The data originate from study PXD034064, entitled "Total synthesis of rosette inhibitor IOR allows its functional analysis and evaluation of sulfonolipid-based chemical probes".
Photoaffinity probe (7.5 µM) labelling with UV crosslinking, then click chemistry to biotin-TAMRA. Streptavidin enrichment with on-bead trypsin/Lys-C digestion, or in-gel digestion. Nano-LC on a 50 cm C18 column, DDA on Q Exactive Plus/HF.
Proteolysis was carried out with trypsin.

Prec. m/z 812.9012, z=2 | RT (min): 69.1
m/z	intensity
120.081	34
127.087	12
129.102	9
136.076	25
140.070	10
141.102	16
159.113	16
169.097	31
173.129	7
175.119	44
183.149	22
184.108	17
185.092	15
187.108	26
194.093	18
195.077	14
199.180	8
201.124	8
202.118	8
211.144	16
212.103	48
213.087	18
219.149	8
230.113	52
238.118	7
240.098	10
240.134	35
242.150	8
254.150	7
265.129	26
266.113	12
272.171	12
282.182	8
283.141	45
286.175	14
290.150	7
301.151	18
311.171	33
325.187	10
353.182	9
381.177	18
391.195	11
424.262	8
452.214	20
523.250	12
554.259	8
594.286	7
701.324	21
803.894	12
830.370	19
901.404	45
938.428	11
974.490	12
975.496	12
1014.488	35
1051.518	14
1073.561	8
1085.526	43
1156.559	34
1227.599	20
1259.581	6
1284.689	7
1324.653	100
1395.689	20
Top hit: QTAPAAALAEFYSER
ID confidence: 99%
Modifications: none
Elemental formula: C72H109N19O24
Theoretical neutral mass: 1623.7893 Da
Precursor mass error: -0.9 ppm
Matched intensity: 67%
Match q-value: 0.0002
Protein match: Uncharacterized protein (PTSG_10071, F2UPE6)
Protein positions: 654-668
Taxon: Salpingoeca rosetta
Measured neutral mass: 1623.788 Da
Assigned peaks:
y12: 1324.65
b2: 230.11
b2-18: 212.10
b3-18: 283.14
y7: 901.40
y1: 175.12
y9: 1085.53
APA internal: 240.13
y8: 1014.49
y10: 1156.56
imm(F): 120.08
APAA internal: 311.17
AP internal: 169.10
imm(Y): 136.08
y5: 701.32
y11: 1227.60
b5-17: 452.21
y13: 1395.69
y6: 830.37
b2-17: 213.09
b4-17: 381.18
b3: 301.15
AP-28 internal: 141.10
precursor-18^2+: 803.89
b6-17: 523.25
y3: 391.20
a2: 202.12
y4: 554.26
b7-17: 594.29